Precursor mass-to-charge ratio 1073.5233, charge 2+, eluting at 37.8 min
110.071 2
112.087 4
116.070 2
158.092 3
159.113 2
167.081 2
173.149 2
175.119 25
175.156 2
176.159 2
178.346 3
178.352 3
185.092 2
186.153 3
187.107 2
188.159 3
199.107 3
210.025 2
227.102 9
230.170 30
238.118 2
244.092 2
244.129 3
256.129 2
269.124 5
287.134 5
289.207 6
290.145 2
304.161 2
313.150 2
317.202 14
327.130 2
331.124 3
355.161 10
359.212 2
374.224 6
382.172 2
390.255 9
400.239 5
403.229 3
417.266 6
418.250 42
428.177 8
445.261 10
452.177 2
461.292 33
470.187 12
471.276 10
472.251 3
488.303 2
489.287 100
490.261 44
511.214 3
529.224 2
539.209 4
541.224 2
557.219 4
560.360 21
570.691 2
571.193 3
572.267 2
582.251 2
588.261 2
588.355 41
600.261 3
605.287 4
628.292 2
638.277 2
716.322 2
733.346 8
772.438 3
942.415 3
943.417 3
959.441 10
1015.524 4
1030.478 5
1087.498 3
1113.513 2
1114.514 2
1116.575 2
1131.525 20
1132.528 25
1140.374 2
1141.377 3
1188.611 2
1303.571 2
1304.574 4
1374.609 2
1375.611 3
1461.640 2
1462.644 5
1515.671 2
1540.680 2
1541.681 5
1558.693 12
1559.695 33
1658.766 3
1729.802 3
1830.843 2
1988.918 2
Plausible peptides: {"[+229.1629]-STAVPSAGDTAPEQDSVER": "99%"}
PTMs: a TMT 6/10/11-plex tag on the N-terminus
Share of listed intensity explained: 79%
Bonds covered: 16 of 18
Organism: Homo sapiens
Neutral mass: 2145.032 Da
Residues the ladder does not order: G8-D9, P12-E13
Peak annotations:
| m/z | ion |
|---|---|
| 175.119 | y1 |
| 304.161 | y2 |
| 403.229 | y3 |
| 490.261 | y4 |
| 605.287 | y5 |
| 733.346 | y6 |
| 959.441 | y8 |
| 1030.478 | y9 |
| 1131.525 | y10 |
| 1303.571 | y12 |
| 1374.609 | y13 |
| 1461.640 | y14 |
| 1558.693 | y15 |
| 317.202 | b1 |
| 418.250 | b2 |
| 489.287 | b3 |
| 588.355 | b4 |
| 772.438 | b6 |
| 1015.524 | b9 |
| 1116.575 | b10 |
| 158.092 | y1-NH3 |
| 287.134 | y2-NH3 |
| 472.251 | y4-H2O |
| 588.261 | y5-NH3 |
| 716.322 | y6-NH3 |
| 942.415 | y8-NH3 |
| 1113.513 | y10-H2O |
| 1540.680 | y15-H2O |
| 1541.681 | y15-NH3 |
| 400.239 | b2-H2O |
| 471.276 | b3-H2O |
| 289.207 | a1 |
| 390.255 | a2 |
| 461.292 | a3 |
| 560.360 | a4 |
| 159.113 | internal SV-CO |
| 167.081 | internal PS-H2O |
| 185.092 | internal PS |
| 187.107 | internal SV |
| 199.107 | internal PE-CO |
| 227.102 | internal PE |
| 238.118 | internal PSA-H2O |
| 244.092 | internal QD |
| 256.129 | internal PSA |
| 313.150 | internal PSAG |
| 331.124 | internal QDS |
| 355.161 | internal PEQ |
| 428.177 | internal PSAGD |
| 470.187 | internal PEQD |
| 529.224 | internal PSAGDT |
| 557.219 | internal PEQDS |
| 112.087 | imm R-NH3 |
| 230.170 | intact tag |
| 943.417 | y8-NH3+i |
| 1114.514 | y10-H2O+i |
| 1132.528 | y10+i |
| 1304.574 | y12+i |

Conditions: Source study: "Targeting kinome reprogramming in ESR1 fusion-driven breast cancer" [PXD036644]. The study covers Homo sapiens and Mus musculus. The study profiles proteome, phosphoproteome and enriched kinome of estrogen receptor-positive breast cancer patient-derived xenograft tumors, including ESR1 fusion-driven models, to find kinase reprogramming that could be targeted. Tumors were compared in multiplexed TMT experiments with deep fractionation and by targeted kinobead assays. Sample details: material: patient-derived xenograft tumor; clinical group: ER-positive breast cancer; fraction: 05. Peptides were generated by digestion with trypsin. Recorded with HCD fragmentation (instrument: LTQ Orbitrap).